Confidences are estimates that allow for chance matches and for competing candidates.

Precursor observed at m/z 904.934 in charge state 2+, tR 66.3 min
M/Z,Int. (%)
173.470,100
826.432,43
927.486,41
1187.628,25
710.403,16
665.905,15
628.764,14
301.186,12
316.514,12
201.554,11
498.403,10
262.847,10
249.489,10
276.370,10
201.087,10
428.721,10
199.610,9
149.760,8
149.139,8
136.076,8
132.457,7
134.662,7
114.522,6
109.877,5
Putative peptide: AEEYEFLTPVEEAPKG (0.90)
Molecular formula: C82H121N17O29 | Theoretical neutral mass: 1807.8516 Da | Matched intensity: 34% | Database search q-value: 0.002 | Protein: Rho GDP-dissociation inhibitor 1 (ARHGDIA, P52565) | Order not fixed by the main ion series: A1-E2, E3-E5, F6-L7, P9-A13, P14-G16
Labelled peaks: [(136.076, "Y immonium"), (201.087, "b2"), (301.186, "y3"), (826.432, "y8"), (927.486, "y9"), (1187.628, "y11")]

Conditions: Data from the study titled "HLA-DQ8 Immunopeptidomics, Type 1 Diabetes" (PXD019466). Material from Homo sapiens was analysed. Conditions of this sample: material: B lymphoblastoid cells (EBV-transformed), HLA-DQ8 immunopurified peptides; extract: anti-HLA-DQ immunoaffinity, acid elution. The peptides were analyzed without enzymatic digestion. Spectra were acquired on Orbitrap Fusion.